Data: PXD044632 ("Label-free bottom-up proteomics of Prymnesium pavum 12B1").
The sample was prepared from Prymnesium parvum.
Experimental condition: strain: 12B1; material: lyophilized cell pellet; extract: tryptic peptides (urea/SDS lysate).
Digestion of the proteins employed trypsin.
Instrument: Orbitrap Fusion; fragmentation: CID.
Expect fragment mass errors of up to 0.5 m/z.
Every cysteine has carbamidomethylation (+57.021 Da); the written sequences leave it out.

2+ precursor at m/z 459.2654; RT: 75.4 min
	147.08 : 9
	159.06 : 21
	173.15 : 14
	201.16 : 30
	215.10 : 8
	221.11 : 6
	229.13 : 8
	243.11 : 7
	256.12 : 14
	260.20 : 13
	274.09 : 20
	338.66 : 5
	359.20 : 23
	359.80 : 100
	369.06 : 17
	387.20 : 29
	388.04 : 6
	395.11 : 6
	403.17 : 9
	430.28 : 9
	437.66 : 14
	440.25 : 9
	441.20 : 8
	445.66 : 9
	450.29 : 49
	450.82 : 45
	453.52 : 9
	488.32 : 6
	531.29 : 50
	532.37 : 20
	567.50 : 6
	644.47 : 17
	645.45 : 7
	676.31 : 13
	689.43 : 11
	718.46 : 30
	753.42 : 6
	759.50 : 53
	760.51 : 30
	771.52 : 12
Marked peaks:
mz,ion
147.08,y(1)
260.20,y(2)
531.29,y(5)
644.47,y(6)
759.50,y(7)
159.06,b(2)
274.09,b(3)
387.20,b(4)
771.52,b(8)
243.11,y(2)-NH3
256.12,b(3)-H2O
440.25,b(5)-H2O
753.42,b(8)-H2O
359.20,a(4)
430.28,a(5)
450.29,precursor-H2O++
388.04,b(4) iso1
532.37,y(5) iso1
645.45,y(6) iso1
760.51,y(7) iso1
Sequence: ASDIASLLK [99%]
Modified residues: none
Elemental formula: C40H72N10O14
Monoisotopic mass: 916.5229 Da
Precursor error: -7.3 ppm
Source protein: DNA-directed RNA polymerases I and III subunit RPAC1 (AB1Y20_001886, A0AB34JA30)
Protein positions: 346-354
Observed mass: 916.516 Da
Order taken from the database: A1-S2, A5-L7